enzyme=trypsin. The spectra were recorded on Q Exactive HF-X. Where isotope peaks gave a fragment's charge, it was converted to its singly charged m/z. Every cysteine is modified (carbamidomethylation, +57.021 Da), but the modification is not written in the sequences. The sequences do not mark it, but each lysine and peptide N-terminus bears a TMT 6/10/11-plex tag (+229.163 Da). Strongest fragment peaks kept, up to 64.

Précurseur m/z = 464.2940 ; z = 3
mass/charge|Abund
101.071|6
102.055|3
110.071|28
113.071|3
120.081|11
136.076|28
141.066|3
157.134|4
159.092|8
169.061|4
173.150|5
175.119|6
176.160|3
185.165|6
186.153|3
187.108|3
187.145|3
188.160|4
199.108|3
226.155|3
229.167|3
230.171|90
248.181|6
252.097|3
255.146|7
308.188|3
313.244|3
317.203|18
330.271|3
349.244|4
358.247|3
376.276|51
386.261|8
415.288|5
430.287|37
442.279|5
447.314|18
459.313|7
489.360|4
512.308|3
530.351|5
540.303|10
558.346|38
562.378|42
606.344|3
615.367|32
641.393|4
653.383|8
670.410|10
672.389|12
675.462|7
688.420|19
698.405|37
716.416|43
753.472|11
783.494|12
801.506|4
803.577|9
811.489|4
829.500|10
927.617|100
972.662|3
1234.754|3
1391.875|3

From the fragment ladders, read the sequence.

The precursor sits at m/z 464.2940 with charge 3+, so the neutral mass is 1389.860 Da.

y fragments, read from the C-terminus, starting with one water and one proton (19.018):
y1 376.276: +357.258 = K(+229.16)
y3 562.378: +186.102 = maybe S + V; order not shown
y4 675.462: +113.084 = L/I
Going from the last y ion to the whole peptide (MH+): 715.41 = a gap (residues unknown)

b ladder from the N-terminus, baseline proton = 1.007:
b1 317.203: +316.196 = S with the terminal +229.16
b2 430.287: +113.084 = L/I
b3 558.346: +128.059 = Q
b4 615.367: +57.021 = G
b5 716.416: +101.049 = T
b6 829.500: +113.084 = L/I
Going from the last b ion to the whole peptide (MH+ minus water): 543.36 = maybe K(+229.16) + W; order not shown

From these steps alone: SLQGTL[gap 186.102]K. L is written for L/I.

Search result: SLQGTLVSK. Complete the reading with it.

186.102: VS, 186.100 by calculation
Whole peptide: calculated 1389.860 Da, measured 1389.860.

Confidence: firm
Fragment matches:
m/z 376.276: y1
m/z 562.378: y3
m/z 675.462: y4
m/z 317.203: b1
m/z 430.287: b2
m/z 558.346: b3
m/z 615.367: b4
m/z 716.416: b5
m/z 829.500: b6
m/z 698.405: b5-H2O
m/z 811.489: b6-H2O
m/z 530.351: a3
m/z 688.420: a5
m/z 801.506: a6
m/z 101.071: imm. Q
m/z 230.171: tag ion